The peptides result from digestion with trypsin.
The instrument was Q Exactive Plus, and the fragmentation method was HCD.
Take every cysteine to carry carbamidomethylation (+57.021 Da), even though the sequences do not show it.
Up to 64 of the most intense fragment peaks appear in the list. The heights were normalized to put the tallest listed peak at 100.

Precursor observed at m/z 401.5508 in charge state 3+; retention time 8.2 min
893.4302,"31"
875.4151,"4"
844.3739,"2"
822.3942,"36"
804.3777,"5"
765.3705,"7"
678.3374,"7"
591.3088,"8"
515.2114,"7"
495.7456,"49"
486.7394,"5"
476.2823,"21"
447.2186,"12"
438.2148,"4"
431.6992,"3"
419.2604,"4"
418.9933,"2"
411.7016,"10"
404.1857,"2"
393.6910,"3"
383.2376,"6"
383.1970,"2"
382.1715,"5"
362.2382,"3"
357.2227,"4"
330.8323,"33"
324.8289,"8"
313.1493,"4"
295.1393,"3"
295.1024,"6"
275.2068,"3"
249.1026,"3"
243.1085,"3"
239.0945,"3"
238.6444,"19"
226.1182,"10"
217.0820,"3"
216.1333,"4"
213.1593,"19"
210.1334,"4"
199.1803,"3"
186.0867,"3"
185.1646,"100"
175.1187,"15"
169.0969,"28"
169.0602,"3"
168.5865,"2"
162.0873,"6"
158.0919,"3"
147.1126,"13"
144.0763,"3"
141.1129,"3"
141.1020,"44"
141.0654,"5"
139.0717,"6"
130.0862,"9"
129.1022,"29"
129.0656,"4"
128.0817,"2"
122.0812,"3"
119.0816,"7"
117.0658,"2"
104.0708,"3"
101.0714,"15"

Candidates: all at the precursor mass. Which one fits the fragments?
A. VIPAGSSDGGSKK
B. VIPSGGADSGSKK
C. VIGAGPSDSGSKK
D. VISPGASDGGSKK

Option A, VIPAGSSDGGSKK.

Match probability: 0.99
Annotated peaks: {"101.0714": "int AG-28", "129.0656": "int AG", "129.1022": "y1-18", "130.0862": "y1-17", "141.1020": "int PA-28", "147.1126": "y1", "169.0969": "int PA", "185.1646": "a2", "210.1334": "y4^2+", "213.1593": "b2", "216.1333": "int SK", "226.1182": "int PAG", "238.6444": "y5^2+", "275.2068": "y2", "313.1493": "int PAGS", "330.8323": "y11^3+", "362.2382": "y3", "411.7016": "y9^2+", "419.2604": "y4", "438.2148": "y10-18^2+", "447.2186": "y10^2+", "476.2823": "y5", "486.7394": "y11-18^2+", "495.7456": "y11^2+", "515.2114": "int PAGSSD", "591.3088": "y6", "678.3374": "y7", "765.3705": "y8", "804.3777": "y9-18", "822.3942": "y9", "875.4151": "y10-18", "893.4302": "y10"}